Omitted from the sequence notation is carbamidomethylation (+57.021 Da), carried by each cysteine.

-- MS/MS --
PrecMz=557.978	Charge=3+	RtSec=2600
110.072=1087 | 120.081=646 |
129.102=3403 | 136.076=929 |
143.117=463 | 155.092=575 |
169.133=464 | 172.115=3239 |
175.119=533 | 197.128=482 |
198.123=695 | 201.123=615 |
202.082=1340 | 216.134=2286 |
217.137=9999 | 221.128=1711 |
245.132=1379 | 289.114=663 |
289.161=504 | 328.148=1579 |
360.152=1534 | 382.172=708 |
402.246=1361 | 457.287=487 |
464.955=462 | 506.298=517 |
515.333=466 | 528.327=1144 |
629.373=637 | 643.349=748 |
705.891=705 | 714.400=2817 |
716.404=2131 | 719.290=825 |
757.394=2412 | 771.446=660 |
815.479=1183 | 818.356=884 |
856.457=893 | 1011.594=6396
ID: MISNSKPVVSNILNR
Confidence: confident, 99%
Mods: none | Monoisotopic mass: 1670.9138 Da | Protein's organism: Homo sapiens | Precursor neutral mass: 1670.912 Da
Peak identities: y1 = 175.119, y2 = 289.161, y3 = 402.246, y4 = 515.333, y5 = 629.373, y6 = 716.404, y7 = 815.479, y9 = 1011.594, y9++ = 506.298, y13++ = 714.400, b2 = 245.132, y13-NH3++ = 705.891, a2 = 217.137, internal PV-CO = 169.133, internal PV = 197.128, internal SK-H2O = 198.123, internal IS = 201.123, internal SN = 202.082, internal SK = 216.134, internal SNS = 289.114

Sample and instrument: Sample source (organism): Homo sapiens. Tandem mass spectra were obtained by HCD.